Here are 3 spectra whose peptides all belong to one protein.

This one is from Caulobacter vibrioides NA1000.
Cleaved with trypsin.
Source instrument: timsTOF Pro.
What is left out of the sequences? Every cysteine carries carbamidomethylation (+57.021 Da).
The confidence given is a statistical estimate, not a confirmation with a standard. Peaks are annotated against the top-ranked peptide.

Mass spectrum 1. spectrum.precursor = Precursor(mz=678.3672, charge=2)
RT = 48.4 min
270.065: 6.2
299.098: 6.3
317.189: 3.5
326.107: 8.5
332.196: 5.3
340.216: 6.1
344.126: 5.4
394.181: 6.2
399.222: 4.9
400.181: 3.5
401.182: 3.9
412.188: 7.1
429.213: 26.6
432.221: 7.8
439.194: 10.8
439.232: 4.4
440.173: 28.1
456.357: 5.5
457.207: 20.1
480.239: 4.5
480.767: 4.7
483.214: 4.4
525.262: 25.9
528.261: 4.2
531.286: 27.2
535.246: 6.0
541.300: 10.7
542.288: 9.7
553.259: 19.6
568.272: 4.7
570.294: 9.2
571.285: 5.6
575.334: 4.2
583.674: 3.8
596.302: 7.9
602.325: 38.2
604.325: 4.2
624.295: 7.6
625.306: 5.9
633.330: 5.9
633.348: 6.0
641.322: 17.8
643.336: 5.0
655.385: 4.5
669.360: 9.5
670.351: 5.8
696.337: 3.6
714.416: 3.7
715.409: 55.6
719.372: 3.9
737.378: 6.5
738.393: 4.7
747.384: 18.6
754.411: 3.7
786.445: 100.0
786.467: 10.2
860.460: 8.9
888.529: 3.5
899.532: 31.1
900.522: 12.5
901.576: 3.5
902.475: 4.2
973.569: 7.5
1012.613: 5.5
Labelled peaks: y3+ (317.189) | b4-H2O+ (326.107) | b4+ (344.126) | internal LAVD (399.222) | internal DGNL (400.181) | y4+ (432.221) | b5-H2O+ (439.194) | b5-NH3+ (440.173) | b5+ (457.207) | y5+ (531.286) | b6-NH3+ (553.259) | b6+ (570.294) | y6+ (602.325) | b7-NH3+ (624.295) | b7+ (641.322) | precursor-H2O++ (669.360) | y7+ (715.409) | b8-NH3+ (737.378) | b8+ (754.411) | y8+ (786.445) | y9+ (899.532) | y10+ (1012.613)
Interpretation: GDGNLLALAVDAAR
Reliability: very high
Next best: n/a

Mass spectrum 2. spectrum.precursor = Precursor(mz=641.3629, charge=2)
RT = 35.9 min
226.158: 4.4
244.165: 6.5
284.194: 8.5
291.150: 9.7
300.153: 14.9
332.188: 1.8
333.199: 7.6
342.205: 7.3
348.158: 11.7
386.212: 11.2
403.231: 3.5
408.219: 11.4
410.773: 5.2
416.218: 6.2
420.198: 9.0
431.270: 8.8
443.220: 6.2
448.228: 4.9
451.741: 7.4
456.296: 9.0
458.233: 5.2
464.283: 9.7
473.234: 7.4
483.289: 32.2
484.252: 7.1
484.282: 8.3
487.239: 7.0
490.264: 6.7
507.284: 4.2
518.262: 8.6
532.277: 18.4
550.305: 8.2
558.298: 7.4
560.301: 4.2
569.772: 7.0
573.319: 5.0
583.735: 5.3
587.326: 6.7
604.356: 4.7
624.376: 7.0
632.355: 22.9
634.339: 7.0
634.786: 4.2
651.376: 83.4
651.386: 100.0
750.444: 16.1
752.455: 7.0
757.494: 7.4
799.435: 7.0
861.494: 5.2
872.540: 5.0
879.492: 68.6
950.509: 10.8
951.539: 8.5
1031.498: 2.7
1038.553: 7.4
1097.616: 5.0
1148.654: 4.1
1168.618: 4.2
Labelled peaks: y2+ (244.165) | internal AEV (300.153) | b4+ (403.231) | y5+ (483.289) | b5+ (532.277) | precursor-H2O++ (632.355) | y7+ (651.386) | y8+ (750.444) | b8+ (799.435) | y9-H2O+ (861.494) | y9+ (879.492) | b11+ (1038.553) | y11+ (1097.616) | y12+ (1168.618)
Interpretation: IAFAEVPAPAAPK
Reliability: very high
Next best: n/a

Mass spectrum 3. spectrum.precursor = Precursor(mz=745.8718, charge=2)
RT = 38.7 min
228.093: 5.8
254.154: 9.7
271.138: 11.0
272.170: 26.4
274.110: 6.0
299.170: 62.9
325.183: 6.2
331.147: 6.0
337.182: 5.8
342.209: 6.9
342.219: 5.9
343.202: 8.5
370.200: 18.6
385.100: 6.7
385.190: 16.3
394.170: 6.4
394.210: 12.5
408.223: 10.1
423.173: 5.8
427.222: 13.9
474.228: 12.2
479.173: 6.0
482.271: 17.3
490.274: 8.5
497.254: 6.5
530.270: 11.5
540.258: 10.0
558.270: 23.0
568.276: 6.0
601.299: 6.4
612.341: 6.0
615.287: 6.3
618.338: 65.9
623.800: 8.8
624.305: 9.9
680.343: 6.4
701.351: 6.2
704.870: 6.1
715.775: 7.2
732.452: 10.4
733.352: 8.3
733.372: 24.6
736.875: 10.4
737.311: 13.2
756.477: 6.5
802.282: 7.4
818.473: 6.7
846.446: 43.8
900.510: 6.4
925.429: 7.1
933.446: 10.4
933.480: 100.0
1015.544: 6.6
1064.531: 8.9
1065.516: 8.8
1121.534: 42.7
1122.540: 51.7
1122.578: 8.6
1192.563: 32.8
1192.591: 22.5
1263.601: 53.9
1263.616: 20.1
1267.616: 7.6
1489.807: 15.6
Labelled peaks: y2+ (272.170) | b4+ (299.170) | b6+ (427.222) | y4+ (490.274) | b7-H2O+ (540.258) | b7+ (558.270) | y5-NH3+ (601.299) | y5+ (618.338) | y12-NH3++ (623.800) | y12-NH3++ iso1 (624.305) | y14-H2O++ (701.351) | y6+ (733.372) | precursor-H2O++ (736.875) | y7+ (846.446) | y8+ (933.480) | y9+ (1064.531) | y10+ (1121.534) | y10+ iso1 (1122.540) | y11+ (1192.591) | y12+ (1263.616)
Interpretation: AGVAAGMSIDQFAPR
Reliability: very high
Next best: n/a

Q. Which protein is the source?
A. Methylmalonyl-CoA mutase (CCNA_02459, A0A0H3C9U4).

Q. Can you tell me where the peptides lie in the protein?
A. IAFAEVPAPAAPK (10-22), AGVAAGMSIDQFAPR (257-271), GDGNLLALAVDAAR (510-523).

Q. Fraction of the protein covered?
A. Residue count: 42 covered of 714 total (6%).